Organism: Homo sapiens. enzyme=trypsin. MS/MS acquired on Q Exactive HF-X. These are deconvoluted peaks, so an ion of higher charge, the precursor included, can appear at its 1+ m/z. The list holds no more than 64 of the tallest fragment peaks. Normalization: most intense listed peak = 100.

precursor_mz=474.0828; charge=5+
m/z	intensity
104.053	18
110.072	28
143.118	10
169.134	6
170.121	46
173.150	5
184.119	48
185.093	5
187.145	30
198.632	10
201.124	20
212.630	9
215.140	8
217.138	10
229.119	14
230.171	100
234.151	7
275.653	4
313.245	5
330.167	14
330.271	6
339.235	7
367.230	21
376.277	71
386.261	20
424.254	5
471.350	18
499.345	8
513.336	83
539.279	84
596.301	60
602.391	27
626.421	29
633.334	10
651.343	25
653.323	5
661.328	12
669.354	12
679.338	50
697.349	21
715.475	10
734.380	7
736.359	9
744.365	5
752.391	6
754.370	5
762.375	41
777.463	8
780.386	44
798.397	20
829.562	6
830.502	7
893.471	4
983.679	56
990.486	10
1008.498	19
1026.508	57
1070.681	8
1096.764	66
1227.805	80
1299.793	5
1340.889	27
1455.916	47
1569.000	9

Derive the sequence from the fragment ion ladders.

Precursor neutral mass is 2365.378 Da (m/z 474.0828, charge state 5+).

y ladder as read from the C-terminus, with water plus a proton (19.018) as the base:
y1 376.277: +357.259 = K(+229.16)
y2 513.336: +137.059 = H
y3 626.421: +113.085 = L/I
y4 983.679: +357.258 = K(+229.16)
y5 1096.764: +113.085 = L/I
y6 1227.805: +131.041 = M
y7 1340.889: +113.084 = L/I
y8 1455.916: +115.027 = D
y9 1569.000: +113.084 = L/I
Whole peptide (MH+) minus the last y ion: 797.38 = a gap (residues unknown)

We read the b series from the N-terminus, starting from a proton (1.007):
b1 367.230: +366.223 = H with the terminal +229.16
b2 424.254: +57.024 = G
b3 539.279: +115.025 = D
b4 596.301: +57.022 = G
b5 697.349: +101.048 = T
b6 798.397: +101.048 = T
b8 1026.508: +228.111 = possibly D + L/I, or E + V, or M + P (order not shown)

(tmt)-HGDGTTLDIMLK(tmt)LHK(tmt), calculated mass 2365.376 Da, is the peptide that was matched. These steps cannot tell L from I.

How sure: firm, 99%
Peak assignments:
104.053 M immonium
110.072 H immonium
184.119 b_1^2+
187.145 internal TL-28
201.124 internal LD-28
212.630 b_2^2+
215.140 internal TL
229.119 internal LD
230.171 cleaved tag
330.167 internal TLD
339.235 a_1
367.230 b_1
376.277 y_1
424.254 b_2
471.350 internal LK(tmt)
513.336 y_2
539.279 b_3
596.301 b_4
602.391 internal MLK(tmt)
626.421 y_3
669.354 a_5
679.338 b_5-18
697.349 b_5
715.475 internal IMLK(tmt)
780.386 b_6-18
798.397 b_6
893.471 b_7-18
983.679 y_4
1008.498 b_8-18
1026.508 b_8
1096.764 y_5
1227.805 y_6
1340.889 y_7
1455.916 y_8
1569.000 y_9